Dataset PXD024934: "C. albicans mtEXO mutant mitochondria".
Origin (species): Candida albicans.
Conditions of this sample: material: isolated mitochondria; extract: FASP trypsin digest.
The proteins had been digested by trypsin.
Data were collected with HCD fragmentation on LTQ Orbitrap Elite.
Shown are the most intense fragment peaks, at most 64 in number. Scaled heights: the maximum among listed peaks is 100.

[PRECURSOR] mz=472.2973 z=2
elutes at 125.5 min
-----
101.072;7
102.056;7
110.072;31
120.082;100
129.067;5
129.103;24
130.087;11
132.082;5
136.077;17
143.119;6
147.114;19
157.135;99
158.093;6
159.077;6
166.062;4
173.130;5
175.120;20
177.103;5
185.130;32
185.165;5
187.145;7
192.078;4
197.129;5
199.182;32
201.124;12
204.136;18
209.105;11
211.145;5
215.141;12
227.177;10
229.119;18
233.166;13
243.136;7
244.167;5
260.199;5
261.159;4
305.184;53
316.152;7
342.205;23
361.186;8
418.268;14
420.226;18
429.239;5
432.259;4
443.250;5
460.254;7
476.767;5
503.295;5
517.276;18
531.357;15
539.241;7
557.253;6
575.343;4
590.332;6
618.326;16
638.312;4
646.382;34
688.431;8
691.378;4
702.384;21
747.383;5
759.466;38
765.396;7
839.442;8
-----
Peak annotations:
mz,ion
129.103,y1-H2O+
130.087,y1-NH3+
147.114,y1+
157.135,a2+
185.130,b2+
201.124,y4-NH3++
204.136,y2+
305.184,y3+
342.205,int(LID)
418.268,y4+
443.250,int(DLIT)
531.357,y5+
646.382,y6+
759.466,y7+
First choice: ALIDLITGK, probability 99%
Modifications: none
Formula: C43H78N10O13
Theoretical neutral mass: 942.5750 Da
Error: +5.4 ppm
Share of listed intensity explained: 42%
Cleavages seen: 7 of 8
Protein: Pheromone-processing carboxypeptidase KEX1 (KEX1, Q5AFP8)
Location: 464-472
Observed mass: 942.580 Da
Residues the ladder does not order: A1-L2